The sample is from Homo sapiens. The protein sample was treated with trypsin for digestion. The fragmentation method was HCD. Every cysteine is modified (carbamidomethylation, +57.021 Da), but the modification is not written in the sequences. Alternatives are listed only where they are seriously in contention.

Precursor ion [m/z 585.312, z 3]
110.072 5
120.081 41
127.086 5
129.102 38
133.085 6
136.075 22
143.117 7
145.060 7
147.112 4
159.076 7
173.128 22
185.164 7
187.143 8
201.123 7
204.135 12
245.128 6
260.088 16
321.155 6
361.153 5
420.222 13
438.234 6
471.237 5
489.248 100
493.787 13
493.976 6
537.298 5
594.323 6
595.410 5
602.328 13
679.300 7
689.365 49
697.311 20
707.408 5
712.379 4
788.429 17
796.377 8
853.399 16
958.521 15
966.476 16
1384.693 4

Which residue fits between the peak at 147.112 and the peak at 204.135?
They sit 57.023 apart, and that matches glycine (G) (residue mass 57.021).

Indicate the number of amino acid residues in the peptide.
It contains 19 residues.

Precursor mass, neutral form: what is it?
(m/z − 1.00728) × 3 = 1752.914 Da.

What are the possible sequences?
SGDPGPSVVGLVSIPGMGK
Match probability: 0.99

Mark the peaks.
m/z 129.102: y1-18
m/z 145.060: b2
m/z 147.112: y1
m/z 173.128: int. SI-28
m/z 201.123: int. SI
m/z 204.135: y2
m/z 245.128: y5(2+)
m/z 260.088: b3
m/z 438.234: int. PGPSV
m/z 489.248: y5
m/z 537.298: int. PGPSVV
m/z 602.328: y6
m/z 679.300: b8-18
m/z 689.365: y7
m/z 697.311: b8
m/z 788.429: y8
m/z 796.377: b9
m/z 853.399: b10
m/z 958.521: y10
m/z 966.476: b11

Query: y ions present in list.
y1, y2, y5, y6, y7, y8 and y10.

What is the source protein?
Adhesion G protein-coupled receptor E2 (ADGRE2, Q9UHX3), residues 394 to 412.